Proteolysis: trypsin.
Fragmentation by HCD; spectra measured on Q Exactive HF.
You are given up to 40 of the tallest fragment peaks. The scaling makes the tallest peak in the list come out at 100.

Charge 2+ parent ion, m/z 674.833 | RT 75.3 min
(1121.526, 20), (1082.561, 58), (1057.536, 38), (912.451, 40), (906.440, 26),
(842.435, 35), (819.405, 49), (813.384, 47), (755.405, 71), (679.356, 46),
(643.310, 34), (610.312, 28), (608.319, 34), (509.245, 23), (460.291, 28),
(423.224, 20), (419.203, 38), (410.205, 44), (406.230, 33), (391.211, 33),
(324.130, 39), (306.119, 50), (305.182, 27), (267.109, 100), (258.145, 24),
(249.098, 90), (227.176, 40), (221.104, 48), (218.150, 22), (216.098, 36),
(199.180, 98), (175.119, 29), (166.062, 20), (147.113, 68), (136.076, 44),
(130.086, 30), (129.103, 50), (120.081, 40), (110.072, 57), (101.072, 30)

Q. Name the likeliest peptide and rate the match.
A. EHGLVFMETSAK 0.99

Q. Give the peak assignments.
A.
147.11 → y1
218.15 → y2
305.18 → y3
406.23 → y4
813.38 → y7
912.45 → y8
1082.56 → y10
610.31 → y11^2+
267.11 → b2
324.13 → b3
129.10 → y1-H2O
130.09 → y1-NH3
249.10 → b2-H2O
306.12 → b3-H2O
419.20 → b4-H2O
110.07 → imm(H)
120.08 → imm(F)

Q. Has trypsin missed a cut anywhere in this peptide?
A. No, none.

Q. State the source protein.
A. Ras-related protein Rab-2 (unc-108, A0A2C9C2Y0, Caenorhabditis elegans), residues 149 to 160.